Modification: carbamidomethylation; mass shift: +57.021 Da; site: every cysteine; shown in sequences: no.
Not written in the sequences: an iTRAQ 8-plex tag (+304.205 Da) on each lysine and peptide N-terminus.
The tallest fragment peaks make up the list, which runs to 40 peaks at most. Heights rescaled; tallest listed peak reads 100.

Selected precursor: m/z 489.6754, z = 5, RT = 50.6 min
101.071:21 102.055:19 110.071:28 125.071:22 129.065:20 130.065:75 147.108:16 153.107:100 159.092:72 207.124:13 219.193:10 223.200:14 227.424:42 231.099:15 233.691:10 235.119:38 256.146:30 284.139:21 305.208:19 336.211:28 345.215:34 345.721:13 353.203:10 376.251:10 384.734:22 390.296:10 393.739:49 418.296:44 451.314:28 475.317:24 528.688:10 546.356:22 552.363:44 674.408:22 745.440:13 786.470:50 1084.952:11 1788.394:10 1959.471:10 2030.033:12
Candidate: LGAQATWTELPWPHTK (almost certain)
PTMs: only the fixed ones
Monoisotopic mass: 2443.3473 Da
Precursor mass error: -2.7 ppm
Intensity explained: 60%
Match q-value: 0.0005
Order not fixed by the main ion series: T6-W12
Annotated peaks: 101.071: immonium Q, 102.055: immonium E, 110.071: immonium H, 129.065: int. GA, 159.092: immonium W, 207.124: int. PH-CO, 235.119: int. PH, 284.139: int. PW, 305.208: intact tag, 336.211: y3-H2O++, 345.215: y3++, 384.734: y4-H2O++, 390.296: a1+, 393.739: y4++, 418.296: b1+, 451.314: y1+, 475.317: b2+, 546.356: b3+, 552.363: y2+, 674.408: b4+, 745.440: b5+, 786.470: y4+

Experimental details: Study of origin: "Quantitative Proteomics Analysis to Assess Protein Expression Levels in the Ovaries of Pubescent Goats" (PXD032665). Taxonomy: Capra hircus. The sample: strain: Anhui white goat; material: ovary; itraq mix: prepubertal and pubertal ovaries. Digestion enzyme: trypsin. Instrument = Q Exactive HF.